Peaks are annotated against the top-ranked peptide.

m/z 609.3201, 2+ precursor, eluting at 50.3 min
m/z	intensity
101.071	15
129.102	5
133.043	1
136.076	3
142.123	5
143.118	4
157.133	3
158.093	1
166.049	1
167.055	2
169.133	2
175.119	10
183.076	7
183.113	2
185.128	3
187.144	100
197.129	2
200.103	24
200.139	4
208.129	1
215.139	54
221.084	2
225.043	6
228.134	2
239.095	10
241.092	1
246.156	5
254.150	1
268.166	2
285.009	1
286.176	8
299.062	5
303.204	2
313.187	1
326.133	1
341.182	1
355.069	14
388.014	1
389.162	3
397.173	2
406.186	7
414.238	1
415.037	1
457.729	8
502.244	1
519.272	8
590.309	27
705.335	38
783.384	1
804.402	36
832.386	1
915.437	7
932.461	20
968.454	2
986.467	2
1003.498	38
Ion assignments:
y1 +R	175.119
y2 +A	246.156
y3 +C(+57.02)	406.186
y4 +L	519.272
y5 +A	590.309
y6 +D	705.335
y7 +V	804.402
y8 +Q	932.461
y9 +A	1003.498
b2 +TL	215.139
b3 +A	286.176
b4 +Q	414.238
y1-NH3	158.093
y3-NH3	389.162
y8-NH3	915.437
y8-H2O++	457.729
y9-NH3	986.467
b2-H2O	197.129
b3-H2O	268.166
a2	187.144
internal LA-CO	157.133
internal LA	185.128
internal AQ	200.103
internal QV-CO	200.139
internal QV	228.134
internal LAQ	313.187
Q immonium	101.071
C(cam) immonium	133.043
Match: TLAQVDALC(+57.02)AR
Certainty: very high, 99%
Formula: C50H88N16O17S | Calculated mass: 1216.6234 Da | Error: +1.8 ppm | Bonds covered: 9 of 10 | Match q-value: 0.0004 | Neutral mass: 1216.626 Da | Termini: one end was not made by the enzyme | Order taken from the database: T1-L2

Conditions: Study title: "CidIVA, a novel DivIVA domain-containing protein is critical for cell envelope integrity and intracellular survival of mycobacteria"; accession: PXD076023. Recorded for this sample: organism: Mycobacterium smegmatis; material: cell lysate immunoprecipitate; treatment: anti-FLAG pull-down; time: 12 h growth. The enzyme used for digestion was trypsin. Fragmentation was carried out by HCD, with orbitrap as the instrument.